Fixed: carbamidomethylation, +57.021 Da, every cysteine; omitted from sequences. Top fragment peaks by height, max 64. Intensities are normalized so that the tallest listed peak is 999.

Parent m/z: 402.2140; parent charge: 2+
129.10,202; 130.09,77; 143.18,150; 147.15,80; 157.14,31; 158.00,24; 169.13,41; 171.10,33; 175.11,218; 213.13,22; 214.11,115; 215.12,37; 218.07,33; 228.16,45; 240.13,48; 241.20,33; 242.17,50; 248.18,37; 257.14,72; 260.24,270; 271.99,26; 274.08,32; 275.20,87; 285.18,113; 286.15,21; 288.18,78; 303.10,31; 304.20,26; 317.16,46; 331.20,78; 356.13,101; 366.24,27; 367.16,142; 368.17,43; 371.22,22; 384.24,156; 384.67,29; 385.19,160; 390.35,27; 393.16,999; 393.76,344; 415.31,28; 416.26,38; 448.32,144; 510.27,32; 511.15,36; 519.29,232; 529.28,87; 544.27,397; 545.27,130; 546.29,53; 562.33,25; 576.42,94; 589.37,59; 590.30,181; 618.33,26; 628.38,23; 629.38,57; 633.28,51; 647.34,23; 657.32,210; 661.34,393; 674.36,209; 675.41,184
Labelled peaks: 393.16 parent-H2O^2+, 661.34 y7, 260.24 y5^2+, 519.29 y5, 657.32 b8, 129.10 y1-H2O, 590.30 y6, 143.18 b2, 448.32 y4, 214.11 b3, 285.18 b4, 356.13 b5, 147.15 y1, 257.14 a4, 248.18 y2
Call: AAAAAAETK - confident, 99%
Modified residues: none
Chemical formula: C33H58N10O13
Explained intensity: 48%
Bonds covered: 6 of 8
Source protein: 60S ribosomal protein L7 (AB1Y20_013660, A0AB34IG56)
Protein positions: 24-32
Taxon: Prymnesium parvum
Neutral mass: 802.413 Da

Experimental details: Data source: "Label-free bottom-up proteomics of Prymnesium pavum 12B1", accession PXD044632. Organism(s): Prymnesium parvum. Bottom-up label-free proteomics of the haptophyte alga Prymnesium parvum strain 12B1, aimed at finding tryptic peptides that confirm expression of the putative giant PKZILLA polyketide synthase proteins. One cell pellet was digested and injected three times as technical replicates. Recorded for this sample: strain: 12B1; material: lyophilized cell pellet; extract: tryptic peptides (urea/SDS lysate). Peptides were produced with trypsin as the protease. Tandem mass spectra were obtained on Orbitrap Fusion by means of CID fragmentation. Fragment masses are of low resolution, good to about 0.5 m/z.